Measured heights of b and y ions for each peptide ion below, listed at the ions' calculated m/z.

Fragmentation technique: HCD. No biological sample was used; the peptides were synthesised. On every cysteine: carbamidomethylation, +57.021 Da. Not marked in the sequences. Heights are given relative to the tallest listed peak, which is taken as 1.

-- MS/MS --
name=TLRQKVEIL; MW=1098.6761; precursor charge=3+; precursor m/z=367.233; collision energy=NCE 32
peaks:
132.102 1.00 y1
215.139 0.31 b2
314.200 0.12 b5 2+
363.735 0.48 b6 2+
371.240 0.30 b3
428.256 0.47 b7 2+
484.798 0.05 b8 2+
499.299 0.38 b4
627.394 0.56 b5
726.462 0.22 b6
855.505 0.34 b7

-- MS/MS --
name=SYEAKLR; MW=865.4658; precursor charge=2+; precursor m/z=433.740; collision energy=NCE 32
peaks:
175.119 0.31 y1
244.171 0.03 y4 2+
251.103 0.24 b2
288.203 0.10 y2
380.145 0.05 b3
390.224 0.13 y6 2+
416.298 0.13 y3
487.335 0.57 y4
616.378 1.00 y5
779.441 0.05 y6

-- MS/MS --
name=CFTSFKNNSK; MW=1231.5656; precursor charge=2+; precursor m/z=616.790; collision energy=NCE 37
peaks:
147.113 0.33 y1
234.145 0.38 y2
308.106 0.79 b2
348.188 0.32 y3
369.201 0.07 y6 2+
409.154 0.42 b3
412.717 0.10 y7 2+
462.231 0.85 y4
463.241 0.27 y8 2+
496.186 0.04 b4
536.775 0.05 y9 2+
590.326 0.55 y5
737.394 0.48 y6
824.426 0.65 y7
925.474 1.00 y8
1072.542 0.08 y9

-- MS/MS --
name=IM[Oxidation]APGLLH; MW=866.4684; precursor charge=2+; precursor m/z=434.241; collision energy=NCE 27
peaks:
156.077 0.44 y1
261.127 0.42 b2
268.663 0.05 y5 2+
269.161 0.18 y2
332.164 0.23 b3
377.699 0.11 y7 2+
382.245 0.05 y3
439.266 0.11 y4
486.238 0.04 b5
536.319 0.74 y5
599.322 0.11 b6
607.356 1.00 y6
712.406 0.05 b7
754.392 0.34 y7

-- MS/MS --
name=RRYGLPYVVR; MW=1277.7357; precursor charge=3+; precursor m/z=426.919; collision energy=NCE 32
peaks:
157.108 0.13 b2 2+
175.119 0.66 y1
238.640 0.02 b3 2+
267.151 0.17 b4 2+
274.187 0.14 y2
317.190 0.48 y5 2+
323.693 0.16 b5 2+
372.219 0.12 b6 2+
373.256 0.46 y3
453.751 0.68 b7 2+
503.285 0.52 b8 2+
533.294 0.04 b4
536.319 0.80 y4
552.819 0.13 b9 2+
561.825 0.11 y9 2+
633.372 1.00 y5
646.378 0.05 b5
746.456 0.02 y6
803.477 0.06 y7
906.494 0.06 b7
966.541 0.07 y8
1005.563 0.02 b8

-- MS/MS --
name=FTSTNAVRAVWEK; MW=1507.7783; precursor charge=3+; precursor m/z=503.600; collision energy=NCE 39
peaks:
147.113 1.00 y1
249.123 0.25 b2
276.155 0.33 y2
462.235 0.28 y3
479.777 0.06 y8 2+
536.799 0.12 y9 2+
561.303 0.03 y4
587.322 0.17 y10 2+
630.838 0.29 y11 2+
632.340 0.06 y5
681.362 0.11 y12 2+
788.441 0.10 y6
887.510 0.12 y7
958.547 0.21 y8
1072.590 0.19 y9
1173.637 0.07 y10
1233.637 0.02 b11
1260.670 0.02 y11

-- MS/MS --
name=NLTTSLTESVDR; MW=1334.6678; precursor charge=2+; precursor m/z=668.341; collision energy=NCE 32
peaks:
175.119 0.22 y1
228.134 0.45 b2
290.146 0.05 y2
329.182 0.15 b3
476.246 0.19 y4
605.289 0.11 y5
706.337 0.50 y6
819.421 0.23 y7
906.453 0.48 y8
1007.500 0.65 y9
1108.548 1.00 y10

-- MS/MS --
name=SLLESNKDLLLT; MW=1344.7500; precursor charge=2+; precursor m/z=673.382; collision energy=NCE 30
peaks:
120.066 0.27 y1
201.123 0.66 b2
233.150 0.59 y2
314.207 0.22 b3
443.250 0.15 b4
444.227 0.13 b8 2+
500.769 0.08 b9 2+
557.311 0.05 b10 2+
644.325 0.04 b6
702.440 0.03 y6
772.420 0.11 b7
816.483 0.04 y7
887.447 0.41 b8
903.515 0.12 y8
1000.531 1.00 b9
1032.557 0.13 y9
1113.615 0.95 b10
1145.641 0.06 y10